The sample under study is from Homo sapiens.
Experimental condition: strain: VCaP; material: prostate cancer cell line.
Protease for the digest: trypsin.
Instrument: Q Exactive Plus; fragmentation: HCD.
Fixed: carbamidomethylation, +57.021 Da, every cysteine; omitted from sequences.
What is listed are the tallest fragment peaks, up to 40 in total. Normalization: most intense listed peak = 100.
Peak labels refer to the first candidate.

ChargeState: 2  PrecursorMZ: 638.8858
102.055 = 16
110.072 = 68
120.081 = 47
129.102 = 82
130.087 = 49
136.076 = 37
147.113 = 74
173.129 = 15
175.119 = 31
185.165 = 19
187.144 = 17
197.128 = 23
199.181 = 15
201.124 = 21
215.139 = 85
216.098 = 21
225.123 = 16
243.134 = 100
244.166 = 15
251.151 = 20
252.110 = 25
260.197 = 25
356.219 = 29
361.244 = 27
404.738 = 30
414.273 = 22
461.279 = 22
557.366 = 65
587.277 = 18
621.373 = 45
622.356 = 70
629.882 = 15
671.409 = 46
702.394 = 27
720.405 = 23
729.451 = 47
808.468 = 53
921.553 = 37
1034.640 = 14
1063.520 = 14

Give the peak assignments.
147.113: y1, 260.197: y2, 361.244: y3, 557.366: y5, 671.409: y6, 808.468: y7, 404.738: y7++, 921.553: y8, 461.279: y8++, 1034.640: y9, 243.134: b2, 356.219: b3, 720.405: b6, 129.102: y1-H2O, 130.087: y1-NH3, 225.123: b2-H2O, 702.394: b6-H2O, 102.055: a1, 215.139: a2, 629.882: parent-H2O++, 173.129: int(VT-CO), 197.128: int(PV), 201.124: int(VT), 251.151: int(LH), 252.110: int(HN), 110.072: imm. H

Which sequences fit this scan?
ELILHNPVTLK, almost certain, 99%